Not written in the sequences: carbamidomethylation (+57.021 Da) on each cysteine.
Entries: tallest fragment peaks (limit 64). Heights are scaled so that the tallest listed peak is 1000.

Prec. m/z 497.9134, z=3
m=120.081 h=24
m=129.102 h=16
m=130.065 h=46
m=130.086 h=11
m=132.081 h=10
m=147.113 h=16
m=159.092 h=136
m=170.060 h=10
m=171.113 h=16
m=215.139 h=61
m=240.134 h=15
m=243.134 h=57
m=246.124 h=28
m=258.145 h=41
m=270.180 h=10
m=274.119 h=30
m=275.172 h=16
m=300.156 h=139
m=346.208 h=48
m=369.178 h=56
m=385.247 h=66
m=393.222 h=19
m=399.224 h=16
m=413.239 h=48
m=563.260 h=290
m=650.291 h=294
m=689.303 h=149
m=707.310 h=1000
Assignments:
707.310: y7
650.291: y6
563.260: y5
689.303: y7-H2O
300.156: b3
159.092: W immonium
385.247: a4
215.139: a2
243.134: b2
346.208: y3
413.239: b4
258.145: y2-NH3
274.119: internal SW
246.124: internal SW-CO
129.102: y1-H2O
171.113: internal GI
275.172: y2
147.113: y1
399.224: internal Q(deam)GIV
130.086: y1-NH3
270.180: internal GIV
Best hit: LQ(deam)GIVSWGSGCAQK - high
PTMs: deamidation on Q2
Error: -0.3 ppm
Explained intensity: 93%
Protein match: Serine protease 1 (PRSS1, P00760)
Protein positions: 210-223

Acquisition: Species: Homo sapiens. Sample details: clinical group: ovarian cancer metastasis; extract: ECM enrichment, urea solubilization, trypsin digest. The protease here was trypsin. Data acquired on Q Exactive.